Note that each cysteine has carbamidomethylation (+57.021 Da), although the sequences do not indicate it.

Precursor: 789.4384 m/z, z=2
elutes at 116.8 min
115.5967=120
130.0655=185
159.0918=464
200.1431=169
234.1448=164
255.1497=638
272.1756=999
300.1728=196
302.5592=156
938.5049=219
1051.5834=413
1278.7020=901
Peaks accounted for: W immonium 159.09, y2 234.14, a2 272.18, b2 300.17, y8 938.50, y9 1051.58, y12 1278.70
Possible identities: {"WLGGLLTNFQTISK": 0.90}
Chemical formula: C74H116N18O20
Theoretical neutral mass: 1576.8613 Da
Mass error: +0.6 ppm
Bonds covered: 4 of 13
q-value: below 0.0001
Protein match: 30S ribosomal protein S2 (rpsB, A0ACD4B1K3)

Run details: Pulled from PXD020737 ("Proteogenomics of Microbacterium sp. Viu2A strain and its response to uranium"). The sample originates from Microbacterium sp. Digestion: trypsin. Note that the instrument was Q Exactive HF.